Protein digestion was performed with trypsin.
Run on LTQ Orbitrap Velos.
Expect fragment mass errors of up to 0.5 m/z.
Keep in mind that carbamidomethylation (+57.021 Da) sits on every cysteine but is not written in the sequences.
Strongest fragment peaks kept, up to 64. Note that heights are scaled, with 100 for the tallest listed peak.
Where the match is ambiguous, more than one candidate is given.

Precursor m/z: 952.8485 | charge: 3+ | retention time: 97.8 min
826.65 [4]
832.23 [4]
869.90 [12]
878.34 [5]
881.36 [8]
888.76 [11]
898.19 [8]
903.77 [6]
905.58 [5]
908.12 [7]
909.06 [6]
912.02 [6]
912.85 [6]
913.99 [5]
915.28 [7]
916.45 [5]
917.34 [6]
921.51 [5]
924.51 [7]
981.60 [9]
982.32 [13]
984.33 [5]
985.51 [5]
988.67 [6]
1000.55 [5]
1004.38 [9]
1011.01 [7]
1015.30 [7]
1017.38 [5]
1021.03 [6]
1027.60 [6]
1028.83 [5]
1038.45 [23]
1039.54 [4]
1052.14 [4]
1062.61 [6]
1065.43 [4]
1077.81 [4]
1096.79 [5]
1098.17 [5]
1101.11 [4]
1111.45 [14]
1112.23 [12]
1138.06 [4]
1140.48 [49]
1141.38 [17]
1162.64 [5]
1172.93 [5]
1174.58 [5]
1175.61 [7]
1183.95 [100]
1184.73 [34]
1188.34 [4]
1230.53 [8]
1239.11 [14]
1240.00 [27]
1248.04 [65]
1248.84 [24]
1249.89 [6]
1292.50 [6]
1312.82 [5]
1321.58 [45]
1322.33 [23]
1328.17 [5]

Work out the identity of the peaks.
y8: 1027.60
y15++: 888.76
y17++ +SV: 981.60
y18++ +L: 1038.45
y19++ +F: 1111.45
y20++ +G: 1140.48
y21++ +S: 1183.95
y22++ +Q: 1248.04
y23++ +F: 1321.58
y23+++: 881.36
b9: 982.32

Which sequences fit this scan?
NTFQSGFLSVLYSIGSKPLQIWDKK
ID confidence: 99%
Next best: none

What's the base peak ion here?
Ion y21++ is the peak at m/z 1183.95: the last 21 residues (SGFLSVLYSIGSKPLQIWDKK), charge 2+.